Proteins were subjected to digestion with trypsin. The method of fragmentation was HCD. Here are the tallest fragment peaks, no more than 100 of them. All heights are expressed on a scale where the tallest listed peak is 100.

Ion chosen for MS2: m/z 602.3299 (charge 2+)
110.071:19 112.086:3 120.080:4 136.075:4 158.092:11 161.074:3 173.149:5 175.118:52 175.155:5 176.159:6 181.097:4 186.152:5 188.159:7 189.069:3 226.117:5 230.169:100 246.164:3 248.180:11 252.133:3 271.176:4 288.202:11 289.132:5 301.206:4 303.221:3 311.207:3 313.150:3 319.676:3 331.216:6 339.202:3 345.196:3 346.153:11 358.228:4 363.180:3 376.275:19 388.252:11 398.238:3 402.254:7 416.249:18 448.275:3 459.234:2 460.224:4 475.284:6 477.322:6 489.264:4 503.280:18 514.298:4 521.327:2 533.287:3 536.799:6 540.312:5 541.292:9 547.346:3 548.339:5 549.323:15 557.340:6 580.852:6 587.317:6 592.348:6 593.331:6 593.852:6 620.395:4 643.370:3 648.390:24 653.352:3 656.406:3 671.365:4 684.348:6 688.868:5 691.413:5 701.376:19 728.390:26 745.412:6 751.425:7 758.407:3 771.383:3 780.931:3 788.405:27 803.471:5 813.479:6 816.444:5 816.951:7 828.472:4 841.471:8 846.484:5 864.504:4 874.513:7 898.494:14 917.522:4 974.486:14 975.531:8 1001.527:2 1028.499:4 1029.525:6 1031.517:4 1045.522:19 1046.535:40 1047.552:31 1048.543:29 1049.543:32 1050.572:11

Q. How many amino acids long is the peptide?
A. 9 amino acid residues.

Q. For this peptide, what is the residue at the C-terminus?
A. That is arginine (R).

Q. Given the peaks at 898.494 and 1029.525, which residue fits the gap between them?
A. Delta = 131.031; match: methionine (M) (residue mass 131.040).

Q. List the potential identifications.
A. (+229.16)-WSPAGIGMR
ID confidence: almost certain, 99%
Could also be: none found

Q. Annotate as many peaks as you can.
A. y1 at 175.118 | y3 at 363.180 | y5 at 533.287 | y7 at 701.376 | y8 at 788.405 | b1 at 416.249 | b2 at 503.280 | b4 at 671.365 | b5 at 728.390 | b6 at 841.471 | b7 at 898.494 | b8 at 1029.525 | y1-NH3 at 158.092 | y2-NH3 at 289.132 | y3-NH3 at 346.153 | y4-NH3 at 459.234 | y7-NH3 at 684.348 | y8-NH3 at 771.383 | b4-H2O at 653.352 | a1 at 388.252 | a2 at 475.284 | a4 at 643.370 | a6 at 813.479 | prec-H2O^2 at 593.331 | internal PAG at 226.117 | internal SPAG at 313.150 | internal PAGI at 339.202 | Imm-R-NH3 at 112.086 | cleaved tag at 230.169
Likely also present: (+229.16)-TAFVPTALR (2+, m/z 602.87): y2 at 288.202 | b2 at 402.254 | b3 at 549.323 | y5 at 557.340 | b4 at 648.390 | y6 at 656.406 | y7 at 803.471 | b6 at 846.484 | y8 at 874.513 | b7 at 917.522